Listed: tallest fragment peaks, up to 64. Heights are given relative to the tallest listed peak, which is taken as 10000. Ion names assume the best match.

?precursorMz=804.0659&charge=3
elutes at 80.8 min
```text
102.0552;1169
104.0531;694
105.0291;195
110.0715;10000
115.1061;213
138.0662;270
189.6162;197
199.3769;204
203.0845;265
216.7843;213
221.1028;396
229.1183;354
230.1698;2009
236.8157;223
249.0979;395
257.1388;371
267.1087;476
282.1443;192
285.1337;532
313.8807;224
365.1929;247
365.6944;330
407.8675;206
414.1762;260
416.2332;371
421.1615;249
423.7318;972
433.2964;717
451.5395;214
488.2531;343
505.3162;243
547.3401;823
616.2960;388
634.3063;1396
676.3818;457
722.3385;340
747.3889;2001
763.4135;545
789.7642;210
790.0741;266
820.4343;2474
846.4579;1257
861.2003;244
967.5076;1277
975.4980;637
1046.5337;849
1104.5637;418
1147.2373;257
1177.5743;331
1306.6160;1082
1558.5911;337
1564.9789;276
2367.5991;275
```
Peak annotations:
102.0552: immonium E
104.0531: immonium M
110.0715: immonium H
203.0845: int AM
229.1183: int VE
230.1698: intact tag
249.0979: int EH-H2O
257.1388: int HF-CO
267.1087: int EH
285.1337: int HF
414.1762: int EHF
416.2332: b2
433.2964: y2
547.3401: y3
616.2960: b4-H2O
634.3063: b4
676.3818: y4
722.3385: b11++
747.3889: b5
763.4135: y5
820.4343: y6
846.4579: b6
967.5076: y7
975.4980: b7
1046.5337: b8
1104.5637: y8
1177.5743: b9
1306.6160: b10
Candidates:
* (+229.16)-EGMSIVEAMEHFGSENGK(+229.16)	firm
Modified residues: a TMT 6/10/11-plex tag on the N-terminus and a TMT 6/10/11-plex tag on K18
Theoretical neutral mass: 2409.1710 Da
Matched intensity: 82%
Observed mass: 2409.176 Da
Residues the ladder does not order: E1-G2, M3-S4, G17-K18

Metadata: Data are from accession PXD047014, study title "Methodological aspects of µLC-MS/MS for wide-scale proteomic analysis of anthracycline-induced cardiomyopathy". The sample was prepared from Oryctolagus cuniculus. The proteins underwent trypsin digestion. Precursors were fragmented using HCD; instrument: Q Exactive.